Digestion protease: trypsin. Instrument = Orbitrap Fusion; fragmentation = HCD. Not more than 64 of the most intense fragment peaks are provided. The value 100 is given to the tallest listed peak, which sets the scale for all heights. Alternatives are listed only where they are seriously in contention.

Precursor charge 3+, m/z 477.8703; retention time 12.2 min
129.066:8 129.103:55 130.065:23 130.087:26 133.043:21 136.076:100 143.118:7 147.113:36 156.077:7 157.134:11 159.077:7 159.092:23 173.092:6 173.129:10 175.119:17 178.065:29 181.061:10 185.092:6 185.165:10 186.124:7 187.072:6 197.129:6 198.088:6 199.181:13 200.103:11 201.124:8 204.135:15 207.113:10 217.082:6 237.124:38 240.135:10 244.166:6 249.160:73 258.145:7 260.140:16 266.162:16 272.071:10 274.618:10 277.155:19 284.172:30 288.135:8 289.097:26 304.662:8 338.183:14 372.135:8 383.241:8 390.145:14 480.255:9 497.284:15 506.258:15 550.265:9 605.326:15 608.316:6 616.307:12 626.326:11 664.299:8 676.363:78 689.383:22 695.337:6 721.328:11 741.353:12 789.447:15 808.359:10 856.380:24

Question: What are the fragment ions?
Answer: {"147.113": "y(1) +K", "284.172": "y(2) +H", "383.241": "y(3) +V", "497.284": "y(4) +N", "626.326": "y(5) +E", "741.353": "y(6) +D", "856.380": "y(7) +D", "289.097": "b(2) +C[+57.0215]Q", "390.145": "b(3) +T", "129.103": "y(1)-H2O", "130.087": "y(1)-NH3", "266.162": "y(2)-H2O", "480.255": "y(4)-NH3", "608.316": "y(5)-H2O", "304.662": "y(5)-H2O^2+", "272.071": "b(2)-NH3", "372.135": "b(3)-H2O", "133.043": "a(1)", "159.092": "imm. W"}

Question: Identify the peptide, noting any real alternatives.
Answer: C[+57.0215]QTWDDENVHK - high